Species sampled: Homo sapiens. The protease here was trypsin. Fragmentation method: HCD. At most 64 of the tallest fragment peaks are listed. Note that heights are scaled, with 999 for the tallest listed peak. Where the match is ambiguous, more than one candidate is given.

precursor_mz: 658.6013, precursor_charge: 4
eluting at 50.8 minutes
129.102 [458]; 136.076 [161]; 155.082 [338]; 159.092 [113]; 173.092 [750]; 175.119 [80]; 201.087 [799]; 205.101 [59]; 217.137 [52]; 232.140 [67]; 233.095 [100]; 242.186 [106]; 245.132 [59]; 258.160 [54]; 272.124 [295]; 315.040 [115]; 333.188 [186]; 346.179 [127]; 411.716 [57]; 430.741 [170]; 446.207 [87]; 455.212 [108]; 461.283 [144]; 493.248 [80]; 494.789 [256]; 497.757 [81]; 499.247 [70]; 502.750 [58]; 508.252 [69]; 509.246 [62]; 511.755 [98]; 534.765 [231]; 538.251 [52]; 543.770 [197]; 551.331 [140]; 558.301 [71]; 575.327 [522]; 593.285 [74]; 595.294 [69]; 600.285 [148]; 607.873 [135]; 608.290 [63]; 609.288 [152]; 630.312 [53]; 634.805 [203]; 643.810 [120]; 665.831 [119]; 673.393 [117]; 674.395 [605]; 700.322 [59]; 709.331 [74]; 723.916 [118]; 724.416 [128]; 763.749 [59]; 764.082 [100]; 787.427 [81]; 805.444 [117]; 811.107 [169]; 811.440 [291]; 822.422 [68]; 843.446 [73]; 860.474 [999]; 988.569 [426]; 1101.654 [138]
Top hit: AEAAGHRDTLYTMLIKWVNKTGR (99%)
Modified residues: none | Molecular formula: C116H187N35O33S | Theoretical neutral mass: 2630.3751 Da | Error: +0.4 ppm | Share of listed intensity explained: 79% | Cleavages seen: 17 of 22 | Source protein: Tumor necrosis factor receptor superfamily member 10B (TNFRSF10B, O14763) | Protein positions: 373-395 | Residues the ladder does not order: A1-E2, G5-T9
Fragment assignments: 136.08 [immonium Y] | 159.09 [immonium W] | 173.09 [a2] | 175.12 [y1] | 201.09 [b2] | 205.10 [int TM-CO] | 217.14 [int ML-CO] | 232.14 [y2] | 233.10 [int TM] | 242.19 [int IK] | 245.13 [int ML] | 272.12 [b3] | 333.19 [y3] | 346.18 [int TML] | 430.74 [y7^2+] | 446.21 [b9-H2O^2+] | 455.21 [b9^2+] | 461.28 [y4] | 494.79 [y8^2+] | 502.75 [b10-H2O^2+] | 509.25 [int LYTM] | 511.76 [b10^2+] | 551.33 [y9^2+] | 558.30 [y5-NH3] | 575.33 [y5] | 593.29 [b11^2+] | 607.87 [y10^2+] | 634.81 [b12-H2O^2+] | 643.81 [b12^2+] | 673.39 [y11^2+] | 674.40 [y6] | 700.32 [b13-H2O^2+] | 709.33 [b13^2+] | 723.92 [y12^2+] | 724.42 [y12^2+ 13C] | 763.75 [y19^3+] | 764.08 [y19^3+ 13C] | 787.43 [y20^3+] | 805.44 [y13^2+] | 811.11 [y21^3+] | 811.44 [y21^3+ 13C] | 822.42 [b15^2+] | 843.45 [y7-NH3] | 860.47 [y7] | 988.57 [y8] | 1101.65 [y9]